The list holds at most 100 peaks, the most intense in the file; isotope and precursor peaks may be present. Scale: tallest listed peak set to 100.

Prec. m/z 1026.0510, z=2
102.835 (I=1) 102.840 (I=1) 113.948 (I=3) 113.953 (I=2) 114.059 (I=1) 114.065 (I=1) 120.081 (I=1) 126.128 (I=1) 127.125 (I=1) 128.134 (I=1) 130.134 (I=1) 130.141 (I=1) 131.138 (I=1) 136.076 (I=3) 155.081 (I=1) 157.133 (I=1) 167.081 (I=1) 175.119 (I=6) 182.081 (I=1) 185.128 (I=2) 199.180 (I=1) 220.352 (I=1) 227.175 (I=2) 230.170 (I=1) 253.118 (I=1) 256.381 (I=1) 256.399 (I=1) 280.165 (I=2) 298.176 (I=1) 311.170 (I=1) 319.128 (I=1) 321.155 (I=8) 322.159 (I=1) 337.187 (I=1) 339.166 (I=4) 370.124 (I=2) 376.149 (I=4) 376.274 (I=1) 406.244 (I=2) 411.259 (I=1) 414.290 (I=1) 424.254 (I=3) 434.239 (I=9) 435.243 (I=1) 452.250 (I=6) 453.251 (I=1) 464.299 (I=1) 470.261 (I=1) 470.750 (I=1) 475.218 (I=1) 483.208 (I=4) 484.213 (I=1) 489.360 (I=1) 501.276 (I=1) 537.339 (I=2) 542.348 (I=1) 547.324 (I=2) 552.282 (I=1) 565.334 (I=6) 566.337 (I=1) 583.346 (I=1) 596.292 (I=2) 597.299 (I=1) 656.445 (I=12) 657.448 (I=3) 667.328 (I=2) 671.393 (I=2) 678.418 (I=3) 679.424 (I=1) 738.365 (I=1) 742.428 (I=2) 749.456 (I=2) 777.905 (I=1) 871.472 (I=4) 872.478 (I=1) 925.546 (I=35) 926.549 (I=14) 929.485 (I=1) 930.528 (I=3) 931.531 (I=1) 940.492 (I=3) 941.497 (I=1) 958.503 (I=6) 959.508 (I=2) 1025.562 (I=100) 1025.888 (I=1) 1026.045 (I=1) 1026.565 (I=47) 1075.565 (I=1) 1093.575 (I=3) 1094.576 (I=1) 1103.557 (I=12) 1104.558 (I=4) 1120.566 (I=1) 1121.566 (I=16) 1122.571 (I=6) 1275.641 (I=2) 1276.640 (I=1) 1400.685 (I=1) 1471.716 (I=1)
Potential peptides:
  [+229.1629]-AIQEAESYPGPSLIIAY	99%
Modified residues: a TMT 6/10/11-plex tag on the N-terminus; Mass error: +2.4 ppm; Share of listed intensity explained: 26%; Observed mass: 2050.087 Da; Cleavage: one end was not made by the enzyme; Order not shown by the fragments: A1-I2, P9-G10, P11-I15
Assigned peaks: 126.128 = reporter ion | 127.125 = reporter ion | 128.134 = reporter ion | 130.134 = reporter ion | 130.141 = reporter ion | 131.138 = reporter ion | 136.076 = Imm-Y | 182.081 = y1 | 230.170 = whole tag | 253.118 = y2 | 280.165 = internal-PSL-H2O | 298.176 = internal-PSL | 339.166 = internal-PGPS | 411.259 = internal-PSLI | 414.290 = b2 | 452.250 = internal-PGPSL | 453.251 = internal-PGPSL 13C | 542.348 = b3 | 565.334 = internal-PGPSLI | 566.337 = internal-PGPSLI 13C | 671.393 = b4 | 742.428 = b5 | 871.472 = b6 | 872.478 = b6 13C | 930.528 = y9 | 931.531 = y9 13C | 940.492 = b7-H2O | 941.497 = b7-H2O 13C | 958.503 = b7 | 959.508 = b7 13C | 1026.045 = parent²⁺ | 1093.575 = a8 | 1094.576 = a8 13C | 1103.557 = b8-H2O | 1104.558 = b8-H2O 13C | 1121.566 = b8 | 1122.571 = b8 13C | 1275.641 = b10 | 1276.640 = b10 13C

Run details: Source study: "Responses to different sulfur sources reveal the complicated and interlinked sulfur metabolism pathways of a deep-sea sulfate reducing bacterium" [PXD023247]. Organism of origin: Oceanidesulfovibrio marinus. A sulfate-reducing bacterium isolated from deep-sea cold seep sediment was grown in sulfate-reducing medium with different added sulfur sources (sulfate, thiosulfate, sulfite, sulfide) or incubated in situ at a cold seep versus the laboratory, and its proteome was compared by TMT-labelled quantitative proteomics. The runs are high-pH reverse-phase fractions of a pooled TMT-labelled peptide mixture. Conditions of this sample: run type: fraction series; strain: CS1; material: cells. The peptides come from proteins digested with trypsin. Instrument = Q Exactive Plus; fragmentation = HCD.